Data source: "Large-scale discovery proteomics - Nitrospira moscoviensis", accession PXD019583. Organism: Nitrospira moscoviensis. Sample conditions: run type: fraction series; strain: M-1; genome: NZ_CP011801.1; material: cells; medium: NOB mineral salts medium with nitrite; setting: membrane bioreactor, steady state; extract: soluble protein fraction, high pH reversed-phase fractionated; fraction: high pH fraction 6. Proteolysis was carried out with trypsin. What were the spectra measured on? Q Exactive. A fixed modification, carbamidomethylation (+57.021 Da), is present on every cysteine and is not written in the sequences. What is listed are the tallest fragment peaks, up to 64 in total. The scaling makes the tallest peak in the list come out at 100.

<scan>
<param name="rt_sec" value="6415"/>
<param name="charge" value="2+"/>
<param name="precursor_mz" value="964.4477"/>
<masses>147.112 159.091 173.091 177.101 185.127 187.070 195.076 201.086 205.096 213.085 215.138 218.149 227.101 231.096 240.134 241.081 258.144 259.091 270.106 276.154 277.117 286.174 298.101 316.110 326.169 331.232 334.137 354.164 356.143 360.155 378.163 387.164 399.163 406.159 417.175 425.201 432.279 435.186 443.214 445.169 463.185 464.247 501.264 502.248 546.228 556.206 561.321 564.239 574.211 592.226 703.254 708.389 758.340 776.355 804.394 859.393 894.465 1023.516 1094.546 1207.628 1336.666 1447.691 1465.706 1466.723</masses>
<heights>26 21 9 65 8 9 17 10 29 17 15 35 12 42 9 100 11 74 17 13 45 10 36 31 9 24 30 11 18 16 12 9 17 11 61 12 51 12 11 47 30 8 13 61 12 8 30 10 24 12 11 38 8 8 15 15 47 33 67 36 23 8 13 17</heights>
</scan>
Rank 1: EEGFEELAEWFETLAK
Confidence: 0.99
Molecular formula: C89H126N18O30
Mass error: -4.1 ppm
Bond coverage: 14 of 15
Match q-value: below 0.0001
From protein: Rubrerythrin (rbr, A0A0K2GF07)
Species: Nitrospira moscoviensis
Residues whose order the peaks leave open: none
Fragment assignments: {"y1": 147.11, "immonium W": 159.09, "int(AE-CO)": 173.09, "int(GF-CO)": 177.10, "int(LA)": 185.13, "int(EG)": 187.07, "int(AE)": 201.09, "int(GF)": 205.10, "int(TL)": 215.14, "y2": 218.15, "a2": 231.10, "b2-H2O": 241.08, "b2": 259.09, "int(FE)": 277.12, "int(TLA)": 286.17, "b3-H2O": 298.10, "b3": 316.11, "y3": 331.23, "int(EGF)": 334.14, "int(FET-H2O)": 360.16, "int(FET)": 378.16, "int(AEW)": 387.16, "int(FEE)": 406.16, "y4": 432.28, "int(EELA)": 443.21, "b4-H2O": 445.17, "y5": 561.32, "int(WFET)": 564.24, "b5-H2O": 574.21, "b5": 592.23, "b6-H2O": 703.25, "y6": 708.39, "y7": 894.47, "y8": 1023.52, "y9": 1094.55, "y10": 1207.63, "y11": 1336.67, "y12-H2O": 1447.69, "y12": 1465.71}